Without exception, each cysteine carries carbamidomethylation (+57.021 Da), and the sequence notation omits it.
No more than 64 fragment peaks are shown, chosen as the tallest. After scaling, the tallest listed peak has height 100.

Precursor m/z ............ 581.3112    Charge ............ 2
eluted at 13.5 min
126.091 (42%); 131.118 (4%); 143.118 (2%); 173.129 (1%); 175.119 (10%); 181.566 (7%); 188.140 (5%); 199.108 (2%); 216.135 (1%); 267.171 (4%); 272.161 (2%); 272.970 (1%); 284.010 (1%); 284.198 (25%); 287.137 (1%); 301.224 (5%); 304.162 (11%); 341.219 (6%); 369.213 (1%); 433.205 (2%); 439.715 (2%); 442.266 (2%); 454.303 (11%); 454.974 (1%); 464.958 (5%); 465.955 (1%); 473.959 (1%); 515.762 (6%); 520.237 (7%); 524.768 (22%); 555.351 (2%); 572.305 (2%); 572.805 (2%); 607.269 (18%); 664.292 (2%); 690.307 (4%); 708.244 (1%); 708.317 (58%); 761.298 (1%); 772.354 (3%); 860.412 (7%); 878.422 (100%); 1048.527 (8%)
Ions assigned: 878.42: y7+; 708.32: y6+; 126.09: Imm-K(ac)-NH3; 284.20: b2+; 524.77: y8++; 607.27: y5+; 454.30: b3+; 304.16: y2+; 175.12: y1+; 1048.53: y8+; 520.24: y4+; 860.41: y7-H2O+; 341.22: int K(ac)K(ac); 515.76: y8-H2O++; 267.17: b2-NH3+; 690.31: y6-H2O+; 272.16: int K(ac)T; 442.27: int K(ac)K(ac)T; 439.72: y7++; 433.21: y3+; 143.12: Imm-K(ac); 572.81: precursor-H2O++ isotope; 555.35: b4+; 572.31: precursor-H2O++; 287.14: y2-NH3+
Putative peptide: LK(ac)K(ac)TSSEER, probable, 90%
Modifications: acetylation on K2 and acetylation on K3 | Mass error: +3.6 ppm | Matched intensity: 89% | Backbone bonds with an ion: 8 of 8 | Source protein: Intracellular protein transport protein USO1 (USO1, P25386) | Taxon: Saccharomyces cerevisiae | Observed mass: 1160.608 Da | Order taken from the database: none

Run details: Source organism: Saccharomyces cerevisiae. Experimental condition: material: cells; medium: medium lacking leucine and uracil. Protease used: trypsin. Mass spectrometer Orbitrap Eclipse, fragmentation HCD.